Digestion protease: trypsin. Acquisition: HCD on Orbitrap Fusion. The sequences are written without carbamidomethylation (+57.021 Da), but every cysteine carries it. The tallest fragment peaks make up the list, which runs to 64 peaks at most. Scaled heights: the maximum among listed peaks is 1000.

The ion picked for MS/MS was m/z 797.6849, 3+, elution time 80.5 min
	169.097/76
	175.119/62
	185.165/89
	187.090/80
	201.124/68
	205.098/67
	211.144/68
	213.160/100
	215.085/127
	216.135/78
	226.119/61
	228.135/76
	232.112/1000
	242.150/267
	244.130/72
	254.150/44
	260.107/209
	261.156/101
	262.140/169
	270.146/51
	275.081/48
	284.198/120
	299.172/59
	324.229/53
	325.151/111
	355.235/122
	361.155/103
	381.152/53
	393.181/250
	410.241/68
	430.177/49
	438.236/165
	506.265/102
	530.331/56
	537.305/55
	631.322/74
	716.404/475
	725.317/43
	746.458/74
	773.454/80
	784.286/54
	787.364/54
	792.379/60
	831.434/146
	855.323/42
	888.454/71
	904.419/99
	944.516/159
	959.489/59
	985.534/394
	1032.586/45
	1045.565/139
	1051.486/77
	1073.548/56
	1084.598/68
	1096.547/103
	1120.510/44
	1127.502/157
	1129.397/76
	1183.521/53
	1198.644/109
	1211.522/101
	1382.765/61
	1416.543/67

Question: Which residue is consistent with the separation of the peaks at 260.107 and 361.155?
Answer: Spacing 101.048 -> threonine (T), residue mass 101.048.

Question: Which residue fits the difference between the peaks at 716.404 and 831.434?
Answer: That is a gap of 115.030, so it matches aspartate (D) (residue mass 115.027).

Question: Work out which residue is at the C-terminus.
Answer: K, lysine.

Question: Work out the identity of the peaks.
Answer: 262.140 = y2 +DK, 393.181 = y3 +M, 506.265 = y4 +I, 716.404 = y6 +PL, 831.434 = y7 +D, 888.454 = y8 +G, 959.489 = y9 +A, 1096.547 = y10 +H, 260.107 = b2 +CV, 361.155 = b3 +T, 244.130 = y2-H2O, 430.177 = b4-H2O, 232.112 = a2, 324.229 = internal PLI, 381.152 = internal HAGD

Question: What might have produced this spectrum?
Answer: {"CVTSVNCACGWHAGDPLIMDK": "99%"}